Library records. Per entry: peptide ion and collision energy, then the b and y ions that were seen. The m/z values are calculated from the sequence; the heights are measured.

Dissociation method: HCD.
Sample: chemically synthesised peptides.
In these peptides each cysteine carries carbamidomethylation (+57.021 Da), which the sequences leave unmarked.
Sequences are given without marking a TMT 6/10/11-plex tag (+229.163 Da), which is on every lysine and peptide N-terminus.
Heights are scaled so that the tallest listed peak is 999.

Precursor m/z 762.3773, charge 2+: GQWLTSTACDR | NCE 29
(175.119,999) <y_1>
(287.192,170) <b_1>
(290.146,40) <y_2>
(415.250,390) <b_2>
(450.177,40) <y_3>
(521.214,70) <y_4>
(601.330,270) <b_3>
(622.261,90) <y_5>
(709.293,160) <y_6>
(714.414,410) <b_4>
(810.341,290) <y_7>
(815.461,270) <b_5>
(902.493,130) <b_6>
(923.425,230) <y_8>
(1003.541,120) <b_7>
(1074.578,130) <b_8>
(1109.504,210) <y_9>
(1237.563,50) <y_10>
(1349.636,310) <b_10>

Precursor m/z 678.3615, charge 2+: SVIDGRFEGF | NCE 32
(166.086,70) <y_1>
(223.108,70) <y_2>
(317.202,130) <b_1>
(352.150,10) <y_3>
(416.271,140) <b_2>
(429.256,120) <b_6²⁺>
(499.219,20) <y_4>
(502.790,20) <b_7²⁺>
(529.355,150) <b_3>
(567.311,270) <b_8²⁺>
(595.822,70) <b_9²⁺>
(644.382,849) <b_4>
(701.403,50) <b_5>
(712.341,999) <y_6>
(827.368,80) <y_7>
(940.452,130) <y_8>
(1039.521,130) <y_9>

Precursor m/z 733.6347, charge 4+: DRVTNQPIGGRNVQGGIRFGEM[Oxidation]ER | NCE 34
(175.119,999) <y_1>
(472.262,400) <b_6²⁺>
(716.736,200) <b_18³⁺>
(827.781,200) <b_21³⁺>

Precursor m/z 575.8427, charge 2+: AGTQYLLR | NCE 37
(175.119,999) <y_1>
(288.203,80) <y_2>
(301.207,180) <b_1>
(358.229,70) <b_2>
(401.287,50) <y_3>
(459.276,160) <b_3>
(564.350,60) <y_4>
(587.335,919) <b_4>
(692.409,60) <y_5>
(750.398,979) <b_5>
(793.457,50) <y_6>
(850.478,270) <y_7>
(863.482,579) <b_6>
(976.567,220) <b_7>

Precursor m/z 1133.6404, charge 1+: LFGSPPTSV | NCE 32
(205.118,20) <y_2>
(306.166,20) <y_3>
(343.254,350) <b_1>
(403.219,130) <y_4>
(490.323,230) <b_2>
(500.271,999) <y_5>
(547.344,250) <b_3>
(587.304,30) <y_6>
(634.376,599) <b_4>
(731.429,20) <b_5>
(791.393,10) <y_8>
(929.529,10) <b_7>

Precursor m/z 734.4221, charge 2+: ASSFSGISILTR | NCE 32
(175.119,999) <y_1>
(276.167,90) <y_2>
(301.207,619) <b_1>
(388.239,290) <b_2>
(389.251,130) <y_3>
(475.271,300) <b_3>
(502.335,50) <y_4>
(589.367,120) <y_5>
(622.340,220) <b_4>
(709.372,170) <b_5>
(759.472,210) <y_7>
(766.393,470) <b_6>
(846.504,290) <y_8>
(879.477,430) <b_7>
(966.509,599) <b_8>
(993.573,230) <y_9>
(1079.593,340) <b_9>
(1080.605,480) <y_10>
(1167.637,779) <y_11>
(1192.677,310) <b_10>
(1293.725,350) <b_11>

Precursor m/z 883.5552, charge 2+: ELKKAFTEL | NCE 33
(359.213,160) <b_1>
(472.297,80) <b_2>
(593.910,220) <b_4²⁺>
(629.429,340) <b_5²⁺>
(647.910,50) <y_7²⁺>
(702.963,529) <b_6²⁺>
(704.452,230) <y_8²⁺>
(753.487,490) <b_7²⁺>
(818.008,999) <b_8²⁺>
(829.555,90) <b_3>
(937.556,70) <y_6>
(1186.813,10) <b_4>
(1294.813,30) <y_7>
(1407.898,40) <y_8>